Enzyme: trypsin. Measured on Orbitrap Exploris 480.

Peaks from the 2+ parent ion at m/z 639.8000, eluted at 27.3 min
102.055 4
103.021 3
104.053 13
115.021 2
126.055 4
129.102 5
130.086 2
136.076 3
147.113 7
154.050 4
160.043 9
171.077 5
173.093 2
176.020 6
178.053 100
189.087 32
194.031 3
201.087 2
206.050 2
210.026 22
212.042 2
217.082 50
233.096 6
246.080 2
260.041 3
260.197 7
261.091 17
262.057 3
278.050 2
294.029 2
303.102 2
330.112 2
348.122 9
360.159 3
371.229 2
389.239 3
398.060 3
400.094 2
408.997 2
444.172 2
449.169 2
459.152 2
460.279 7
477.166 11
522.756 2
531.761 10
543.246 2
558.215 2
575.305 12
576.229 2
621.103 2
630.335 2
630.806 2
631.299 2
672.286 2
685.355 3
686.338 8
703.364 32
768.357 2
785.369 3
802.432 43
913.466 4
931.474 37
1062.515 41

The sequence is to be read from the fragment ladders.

The neutral mass of the precursor (m/z 639.8000, 2+) is 1277.585 Da.

Starting from water plus a proton (19.018), the y series reads from the C-terminus:
y1 147.113: +128.095 = K
y2 260.197: +113.084 = L/I
y3 389.239: +129.042 = E
y4 460.279: +71.040 = A
y5 575.305: +115.026 = D
y6 703.364: +128.059 = Q
y7 802.432: +99.068 = V
y8 931.474: +129.042 = E
y9 1062.515: +131.041 = M
Difference between MH+ and the last y ion: 216.08 = a gap that could be D + T, or E + S

We read the b series from the N-terminus, starting from a proton (1.007):
b2 217.082: +216.075 = a gap that could be D + T, or E + S
b3 348.122: +131.040 = M
b4 477.166: +129.044 = E
b5 576.229: +99.063 = V

The steps fix [216.075]MEVQDAELK, where a mass stands for residues that they leave open. Each L may be isoleucine.

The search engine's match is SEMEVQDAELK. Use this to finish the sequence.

SE accounts for the 216.075 gap (calc. 216.075).
The peptide's calculated mass is 1277.581 Da.

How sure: almost certain
Assignments: 147.113 y1 | 260.197 y2 | 389.239 y3 | 460.279 y4 | 575.305 y5 | 703.364 y6 | 802.432 y7 | 931.474 y8 | 1062.515 y9 | 531.761 y9^2+ | 217.082 b2 | 348.122 b3 | 477.166 b4 | 576.229 b5 | 129.102 y1-H2O | 130.086 y1-NH3 | 371.229 y3-H2O | 685.355 y6-H2O | 686.338 y6-NH3 | 913.466 y8-H2O | 522.756 y9-H2O^2+ | 330.112 b3-H2O | 459.152 b4-H2O | 189.087 a2 | 449.169 a4 | 173.093 AE-CO internal | 201.087 AE internal | 233.096 EM-CO internal | 261.091 EM internal | 360.159 MEV internal | 444.172 QDAE internal | 102.055 immonium E | 104.053 immonium M